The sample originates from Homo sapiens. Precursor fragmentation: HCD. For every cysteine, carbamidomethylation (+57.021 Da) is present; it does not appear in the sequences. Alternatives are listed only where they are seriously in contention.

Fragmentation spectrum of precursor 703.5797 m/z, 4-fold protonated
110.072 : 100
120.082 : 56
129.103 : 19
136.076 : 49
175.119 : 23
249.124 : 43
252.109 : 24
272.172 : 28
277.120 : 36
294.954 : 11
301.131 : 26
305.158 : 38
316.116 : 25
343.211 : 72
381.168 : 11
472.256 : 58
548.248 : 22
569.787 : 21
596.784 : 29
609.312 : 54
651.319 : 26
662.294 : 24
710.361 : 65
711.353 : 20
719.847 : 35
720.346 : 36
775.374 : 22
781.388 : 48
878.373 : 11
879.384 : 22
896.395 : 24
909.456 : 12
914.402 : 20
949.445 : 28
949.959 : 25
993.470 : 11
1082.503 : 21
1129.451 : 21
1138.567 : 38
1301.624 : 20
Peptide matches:
1. Q(deam)DAIHNFSPAYQHYTQQATHEAPR, probability 75%
2. QDAIHN(deam)FSPAYQHYTQQATHEAPR, probability 20%
From protein: Transmembrane protein 184A (TMEM184A, Q6ZMB5)
Taxon: Homo sapiens
Measured neutral mass: 2810.290 Da
Annotated peaks (first sequence):
110.072,Imm-H
343.211,y(3)
710.361,y(6)
472.256,y(4)
120.082,Imm-F
609.312,y(5)
136.076,Imm-Y
781.388,y(7)
305.158,y(5)^2
1138.567,y(10)
720.346,y(12)^2 isotope
719.847,y(12)^2
272.172,y(2)
949.445,y(16)^2
651.319,y(11)^2
301.131,HY internal
316.116,b(3)
662.294,b(6)-18
252.109,HN internal
896.395,b(8)-18
175.119,y(1)
548.248,b(5)-18
775.374,y(13)-17^2
879.384,b(15)-17^2
569.787,y(10)^2
1082.503,b(10)
914.402,b(8)
1301.624,y(11)
909.456,y(8)